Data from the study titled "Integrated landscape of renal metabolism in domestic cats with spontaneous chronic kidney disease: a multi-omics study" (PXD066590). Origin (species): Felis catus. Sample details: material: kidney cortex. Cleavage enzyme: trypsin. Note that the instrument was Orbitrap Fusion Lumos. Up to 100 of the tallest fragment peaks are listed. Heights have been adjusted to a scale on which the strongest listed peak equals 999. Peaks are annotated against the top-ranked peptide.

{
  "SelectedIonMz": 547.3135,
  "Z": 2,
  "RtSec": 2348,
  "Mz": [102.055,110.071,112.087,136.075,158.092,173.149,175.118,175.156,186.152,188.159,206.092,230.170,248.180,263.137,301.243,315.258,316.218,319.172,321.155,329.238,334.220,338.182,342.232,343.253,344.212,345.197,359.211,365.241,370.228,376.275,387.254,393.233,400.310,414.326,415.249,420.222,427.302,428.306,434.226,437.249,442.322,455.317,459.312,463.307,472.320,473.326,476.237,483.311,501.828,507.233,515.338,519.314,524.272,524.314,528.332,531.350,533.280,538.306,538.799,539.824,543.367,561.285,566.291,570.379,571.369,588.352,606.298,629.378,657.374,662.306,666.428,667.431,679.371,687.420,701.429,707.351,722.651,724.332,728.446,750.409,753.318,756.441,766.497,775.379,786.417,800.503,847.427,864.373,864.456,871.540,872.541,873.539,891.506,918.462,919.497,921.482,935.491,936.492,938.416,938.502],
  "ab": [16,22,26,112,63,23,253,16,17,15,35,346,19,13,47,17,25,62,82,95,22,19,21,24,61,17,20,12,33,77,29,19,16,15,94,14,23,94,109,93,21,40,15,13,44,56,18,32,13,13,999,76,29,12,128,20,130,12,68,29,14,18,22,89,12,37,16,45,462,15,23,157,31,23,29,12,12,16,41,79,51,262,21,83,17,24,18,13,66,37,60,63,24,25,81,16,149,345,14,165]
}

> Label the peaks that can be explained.
- y1+ +R, 175.118
- y2+ +Y, 338.182
- y3+ +V, 437.249
- y4+ +E, 566.291
- y5+ +L, 679.371
- y6+ +A, 750.409
- b1+ +(tmt)-N, 344.212
- b2+ +A, 415.249
- b3+ +L, 528.332
- b4+ +E, 657.374
- b5+ +V, 756.441
- b6+ +Y, 919.497
- y1-NH3+, 158.092
- y2-NH3+, 321.155
- y3-NH3+, 420.222
- a1+, 316.218
- a2+, 387.254
- a4+, 629.378
- a5+, 728.446
- a6+, 891.506
- p-H2O++, 538.306
- p-NH3++, 538.799
- imm(E), 102.055
- imm(R-NH3), 112.087
- imm(Y), 136.075
- cleaved tag, 230.170

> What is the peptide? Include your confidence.
(tmt)-NALEVYR 0.99

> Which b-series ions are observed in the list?
b1, b2, b3, b4, b5 and b6.